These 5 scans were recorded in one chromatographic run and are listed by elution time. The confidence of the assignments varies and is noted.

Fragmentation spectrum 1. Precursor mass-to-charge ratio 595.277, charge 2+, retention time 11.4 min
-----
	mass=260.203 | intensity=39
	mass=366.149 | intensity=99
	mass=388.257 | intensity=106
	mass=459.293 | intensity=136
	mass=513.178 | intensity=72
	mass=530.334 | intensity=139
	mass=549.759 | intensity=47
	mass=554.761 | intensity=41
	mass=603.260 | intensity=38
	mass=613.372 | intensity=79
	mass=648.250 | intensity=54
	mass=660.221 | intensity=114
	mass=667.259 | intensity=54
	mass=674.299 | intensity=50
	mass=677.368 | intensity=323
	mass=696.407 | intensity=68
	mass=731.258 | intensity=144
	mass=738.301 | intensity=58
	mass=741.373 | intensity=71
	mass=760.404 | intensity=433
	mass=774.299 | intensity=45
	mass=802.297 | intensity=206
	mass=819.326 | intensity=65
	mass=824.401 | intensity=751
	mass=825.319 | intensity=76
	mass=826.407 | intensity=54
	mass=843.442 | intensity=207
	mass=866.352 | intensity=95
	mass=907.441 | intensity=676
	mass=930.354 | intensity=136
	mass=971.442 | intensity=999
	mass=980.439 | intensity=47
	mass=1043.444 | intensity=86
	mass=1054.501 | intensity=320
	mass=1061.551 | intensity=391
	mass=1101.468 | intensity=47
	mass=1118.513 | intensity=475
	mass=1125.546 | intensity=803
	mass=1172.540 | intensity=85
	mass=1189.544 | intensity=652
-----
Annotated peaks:
- 388.257: y3 +QIK
- 459.293: y4 +A
- 530.334: y5 +A
- 677.368: y6 +M(+15.99)
- 971.442: y8 +MM(+31.99)
- 1118.513: y9 +F
- 660.221: b5
- 731.258: b6 +A
- 802.297: b7 +A
- 930.354: b8 +Q
- 1043.444: b9 +I
- 613.372: y6-CH4SO
- 907.441: y8-CH4SO
- 1101.468: y9-NH3
- 667.259: b6-CH4SO
- 738.301: b7-CH4SO
- 866.352: b8-CH4SO
- 774.299: a7
- 1189.544: p
Sequence: AFMM(+31.99)M(+15.99)AAQIK
Certainty: 75%
Other contenders: AFM(+31.99)MM(+15.99)AAQIK (15%)
The doubt is over which residue is modified.

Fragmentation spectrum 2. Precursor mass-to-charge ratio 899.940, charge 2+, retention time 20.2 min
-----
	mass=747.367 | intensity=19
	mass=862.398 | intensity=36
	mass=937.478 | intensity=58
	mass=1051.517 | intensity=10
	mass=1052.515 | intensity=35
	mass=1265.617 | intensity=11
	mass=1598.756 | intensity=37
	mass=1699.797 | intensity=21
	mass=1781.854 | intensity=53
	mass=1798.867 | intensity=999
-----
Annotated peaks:
- 937.478: y8
- 1051.517: y9 +N
- 1265.617: y11 +DV
- 1598.756: y14 +GFQ(+0.98)
- 1699.797: y15 +T
- 862.398: b8
- 1798.867: p
Sequence: VTGFQ(+0.98)DVNPQDEHALK
Certainty: 80%
Other contenders: VTGFQDVN(+0.98)PQDEHALK (5%); something unlisted (15%)
The doubt is over which residue is modified.

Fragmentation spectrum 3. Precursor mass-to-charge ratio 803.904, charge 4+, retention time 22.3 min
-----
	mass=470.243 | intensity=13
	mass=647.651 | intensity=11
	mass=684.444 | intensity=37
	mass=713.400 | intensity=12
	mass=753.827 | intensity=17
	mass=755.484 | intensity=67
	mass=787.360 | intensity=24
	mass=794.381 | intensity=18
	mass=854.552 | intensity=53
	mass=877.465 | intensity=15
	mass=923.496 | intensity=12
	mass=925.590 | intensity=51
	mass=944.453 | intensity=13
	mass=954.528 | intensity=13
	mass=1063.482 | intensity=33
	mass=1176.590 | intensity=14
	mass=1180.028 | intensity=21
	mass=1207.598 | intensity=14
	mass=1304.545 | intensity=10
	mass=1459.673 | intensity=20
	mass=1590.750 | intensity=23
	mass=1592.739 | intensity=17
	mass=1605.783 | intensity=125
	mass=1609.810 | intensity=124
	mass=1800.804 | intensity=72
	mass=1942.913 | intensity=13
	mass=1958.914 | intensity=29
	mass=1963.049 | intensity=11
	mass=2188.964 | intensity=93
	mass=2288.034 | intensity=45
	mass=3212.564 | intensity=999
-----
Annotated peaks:
- 684.444: y6
- 755.484: y7 +A
- 854.552: y8 +V
- 925.590: y9 +A
- 954.528: y19 2+
- 877.465: y26 3+
- 1800.804: b17
- 944.453: b18 2+ +S
- 1958.914: b19 +A
- 2188.964: b21 +DD
- 2288.034: b22 +V
- 1180.028: b23 2+ +A
Sequence: TESQHADAQ(+0.98)AQHAEVPVSADDVAVAAIKPQK
Certainty: 25%
Other contenders: TESQ(+0.98)HADAQAQHAEVPVSADDVAVAAIKPQK (25%); TESQHADAQAQ(+0.98)HAEVPVSADDVAVAAIKPQK (25%); something unlisted (25%)
The doubt is over which residue is modified.

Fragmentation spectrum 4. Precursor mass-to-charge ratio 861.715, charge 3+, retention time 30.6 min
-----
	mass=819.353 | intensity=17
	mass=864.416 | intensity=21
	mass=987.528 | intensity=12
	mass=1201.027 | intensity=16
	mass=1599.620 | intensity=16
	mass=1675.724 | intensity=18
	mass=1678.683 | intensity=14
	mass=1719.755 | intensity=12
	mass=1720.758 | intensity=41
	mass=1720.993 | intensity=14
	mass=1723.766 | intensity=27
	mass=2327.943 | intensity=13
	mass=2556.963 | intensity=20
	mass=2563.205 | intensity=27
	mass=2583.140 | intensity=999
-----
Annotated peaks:
- 2327.943: y21
- 2583.140: p
Sequence: AIAADIDVVDGPNDEGEMFERPGK with a calcium ion in place of two protons (+37.947 Da) (unlocalised)
Certainty: 25%
Other contenders: something unlisted (75%)

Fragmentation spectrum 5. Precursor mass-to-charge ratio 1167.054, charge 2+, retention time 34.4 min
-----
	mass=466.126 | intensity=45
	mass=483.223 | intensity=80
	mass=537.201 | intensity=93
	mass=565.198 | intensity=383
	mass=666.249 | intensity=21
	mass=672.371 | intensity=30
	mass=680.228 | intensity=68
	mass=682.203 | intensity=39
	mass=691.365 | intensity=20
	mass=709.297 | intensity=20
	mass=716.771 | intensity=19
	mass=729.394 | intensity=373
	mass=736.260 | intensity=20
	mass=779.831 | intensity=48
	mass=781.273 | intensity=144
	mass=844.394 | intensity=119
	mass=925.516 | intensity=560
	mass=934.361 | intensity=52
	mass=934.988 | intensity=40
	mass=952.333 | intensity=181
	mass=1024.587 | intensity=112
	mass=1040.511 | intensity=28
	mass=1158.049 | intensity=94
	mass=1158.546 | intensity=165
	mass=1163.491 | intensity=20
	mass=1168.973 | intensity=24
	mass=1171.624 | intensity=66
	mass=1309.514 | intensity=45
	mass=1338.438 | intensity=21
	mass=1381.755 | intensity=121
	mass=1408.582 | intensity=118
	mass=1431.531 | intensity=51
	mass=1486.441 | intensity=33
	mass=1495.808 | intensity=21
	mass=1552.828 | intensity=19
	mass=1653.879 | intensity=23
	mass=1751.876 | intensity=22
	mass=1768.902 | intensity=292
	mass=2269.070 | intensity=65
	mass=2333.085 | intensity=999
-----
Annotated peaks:
- 672.371: y6
- 729.394: y7 +G
- 925.516: y9 +PV
- 1024.587: y10 +V
- 1171.624: y11 +M(+15.99)
- 1381.755: y13 +PI
- 1495.808: y14 +N
- 1552.828: y15 +G
- 1653.879: y16 +T
- 1768.902: y17 +D
- 466.126: b4
- 565.198: b5 +V
- 680.228: b6 +D
- 781.273: b7 +T
- 952.333: b9 +GN
- 1309.514: b12 +PIM(+15.99)
- 1408.582: b13 +V
- 1751.876: y17-NH3
- 537.201: a5
- 1158.049: p-H2O 2+
- 1158.546: p-NH3 2+
- 2333.085: p
Sequence: GQEC(+47.98)VDTGNPIM(+15.99)VPVGPETLGR
Certainty: 85%
Other contenders: something unlisted (15%)
From protein: ATP synthase subunit beta (AM587_10013144, W2GK80) | Residues whose order the peaks leave open: G1-C4, P10-I11, P14-V15, P17-R22

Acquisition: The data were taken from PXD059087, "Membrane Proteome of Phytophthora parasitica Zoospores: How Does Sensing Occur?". The sample originates from Phytophthora nicotianae. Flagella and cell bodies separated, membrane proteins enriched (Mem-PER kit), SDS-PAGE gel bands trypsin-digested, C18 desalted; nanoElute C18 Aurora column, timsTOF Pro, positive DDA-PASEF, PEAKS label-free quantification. Sample conditions: material: zoospore flagella membrane fraction; time: zoospore stage; medium: V8 liquid medium, then 2% water agar for 7 days, zoospores released in water; extract: membrane-enriched (Mem-PER), SDS-PAGE gel band in-gel tryptic digest. The protein sample was treated with trypsin for digestion. Source instrument: timsTOF Pro.